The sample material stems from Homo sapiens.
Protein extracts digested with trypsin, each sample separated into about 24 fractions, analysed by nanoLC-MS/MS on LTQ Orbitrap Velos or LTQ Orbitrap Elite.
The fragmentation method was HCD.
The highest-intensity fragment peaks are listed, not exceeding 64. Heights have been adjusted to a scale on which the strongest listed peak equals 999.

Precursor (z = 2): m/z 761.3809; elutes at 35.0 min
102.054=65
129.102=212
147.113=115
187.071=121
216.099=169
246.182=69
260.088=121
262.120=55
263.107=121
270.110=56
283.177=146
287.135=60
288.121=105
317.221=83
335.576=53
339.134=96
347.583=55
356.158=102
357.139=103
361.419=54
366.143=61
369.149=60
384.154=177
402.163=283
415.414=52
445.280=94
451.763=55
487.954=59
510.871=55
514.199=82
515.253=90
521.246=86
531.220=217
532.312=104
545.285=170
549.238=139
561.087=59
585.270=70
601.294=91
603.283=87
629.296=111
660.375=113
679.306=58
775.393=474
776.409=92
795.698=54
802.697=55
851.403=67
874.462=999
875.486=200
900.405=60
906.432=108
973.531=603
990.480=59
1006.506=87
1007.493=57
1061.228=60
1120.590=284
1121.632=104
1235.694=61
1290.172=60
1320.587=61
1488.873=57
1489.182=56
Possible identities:
1) EGTNFVVDQSQAVK (confidence 0.99)
Calculated monoisotopic mass: 1520.7471 Da | Error: +0.1 ppm | Backbone bonds with an ion: 12 of 13 | Protein's organism: Homo sapiens | Neutral mass: 1520.747 Da | Stretches of unproven order: E1-G2
Annotated peaks:
102.054=65 = a(1)
129.102=212 = y(1)-H2O
147.113=115 = y(1)
187.071=121 = b(2)
216.099=169 = int(TN)
246.182=69 = y(2)
260.088=121 = ?
262.120=55 = int(NF)
263.107=121 = ?
270.110=56 = b(3)-H2O
283.177=146 = ?
287.135=60 = int(SQA)
288.121=105 = b(3)
317.221=83 = y(3)
335.576=53 = ?
339.134=96 = ?
347.583=55 = ?
356.158=102 = ?
357.139=103 = ?
361.419=54 = ?
366.143=61 = ?
369.149=60 = ?
384.154=177 = b(4)-H2O
402.163=283 = b(4)
415.414=52 = ?
445.280=94 = y(4)
451.763=55 = ?
487.954=59 = ?
510.871=55 = ?
514.199=82 = ?
515.253=90 = ?
521.246=86 = ?
531.220=217 = b(5)-H2O
532.312=104 = y(5)
545.285=170 = ?
549.238=139 = b(5)
561.087=59 = ?
585.270=70 = ?
601.294=91 = ?
603.283=87 = ?
629.296=111 = ?
660.375=113 = y(6)
679.306=58 = ?
775.393=474 = y(7)
776.409=92 = ?
795.698=54 = ?
802.697=55 = ?
851.403=67 = ?
874.462=999 = y(8)
875.486=200 = ?
900.405=60 = ?
906.432=108 = ?
973.531=603 = y(9)
990.480=59 = ?
1006.506=87 = ?
1007.493=57 = ?
1061.228=60 = ?
1120.590=284 = y(10)
1121.632=104 = ?
1235.694=61 = ?
1290.172=60 = ?
1320.587=61 = ?
1488.873=57 = ?
1489.182=56 = ?